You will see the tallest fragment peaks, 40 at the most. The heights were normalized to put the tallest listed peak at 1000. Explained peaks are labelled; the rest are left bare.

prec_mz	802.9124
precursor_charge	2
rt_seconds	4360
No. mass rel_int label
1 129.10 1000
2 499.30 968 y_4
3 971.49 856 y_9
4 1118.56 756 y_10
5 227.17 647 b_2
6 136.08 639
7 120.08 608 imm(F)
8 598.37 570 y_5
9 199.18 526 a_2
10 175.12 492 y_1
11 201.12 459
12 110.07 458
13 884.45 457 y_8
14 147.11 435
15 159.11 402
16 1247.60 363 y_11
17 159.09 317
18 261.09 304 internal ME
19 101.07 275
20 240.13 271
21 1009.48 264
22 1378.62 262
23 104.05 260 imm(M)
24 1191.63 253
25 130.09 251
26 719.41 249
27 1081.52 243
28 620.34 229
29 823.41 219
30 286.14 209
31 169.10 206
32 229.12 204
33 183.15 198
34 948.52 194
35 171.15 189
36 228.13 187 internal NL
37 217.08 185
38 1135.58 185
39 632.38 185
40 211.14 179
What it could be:
#1 LLMEFSGNDVPNLR (confidence 0.99)
Chemical formula: C70H113N19O22S | Monoisotopic mass: 1603.8028 Da | Precursor error: +4.6 ppm | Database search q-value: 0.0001

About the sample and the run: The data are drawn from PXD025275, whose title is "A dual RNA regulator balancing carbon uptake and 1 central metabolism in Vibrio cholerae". organism=Vibrio cholerae O1 biovar El Tor str. N16961. Co-immunoprecipitation proteomics to identify proteins binding the small protein VcdP in Vibrio cholerae. Wild-type cells carrying an empty vector control or a SPA-tagged VcdP over-expression plasmid were pulled down with anti-FLAG antibody, in three replicates each. Sample details: material: cell lysate immunoprecipitate; genotype: wild type with SPA-tagged vcdP over-expression plasmid; treatment: anti-FLAG pull-down; medium: LB; time: mid-log phase. The proteins were cleaved with trypsin. Acquisition details: instrument Q Exactive Plus, fragmentation HCD.